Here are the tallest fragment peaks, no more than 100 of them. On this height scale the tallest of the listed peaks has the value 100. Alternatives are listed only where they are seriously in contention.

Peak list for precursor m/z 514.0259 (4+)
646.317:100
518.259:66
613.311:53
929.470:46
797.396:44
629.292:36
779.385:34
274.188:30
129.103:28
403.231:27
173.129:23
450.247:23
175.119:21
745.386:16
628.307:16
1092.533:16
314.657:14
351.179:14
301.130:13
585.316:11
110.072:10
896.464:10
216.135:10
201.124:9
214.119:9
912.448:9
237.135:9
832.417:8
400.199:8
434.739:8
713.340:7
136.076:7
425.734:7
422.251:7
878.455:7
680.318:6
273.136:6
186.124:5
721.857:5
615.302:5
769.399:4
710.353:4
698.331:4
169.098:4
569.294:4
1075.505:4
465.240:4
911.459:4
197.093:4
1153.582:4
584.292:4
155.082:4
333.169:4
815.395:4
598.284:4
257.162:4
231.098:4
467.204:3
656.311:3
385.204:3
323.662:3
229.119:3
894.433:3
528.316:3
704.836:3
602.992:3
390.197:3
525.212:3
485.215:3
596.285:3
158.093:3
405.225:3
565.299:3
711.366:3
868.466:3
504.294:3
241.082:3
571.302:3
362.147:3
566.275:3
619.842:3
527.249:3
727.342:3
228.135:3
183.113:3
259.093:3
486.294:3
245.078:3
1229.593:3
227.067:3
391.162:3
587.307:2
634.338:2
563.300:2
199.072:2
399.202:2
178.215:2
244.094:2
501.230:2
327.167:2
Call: unknown
Neutral mass: 2052.074 Da

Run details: The sample originates from Borreliella burgdorferi. Conditions of this sample: run type: fraction series; strain: B31-5A4; extract: total proteome, high pH reversed-phase fractionation; fraction: fraction 12.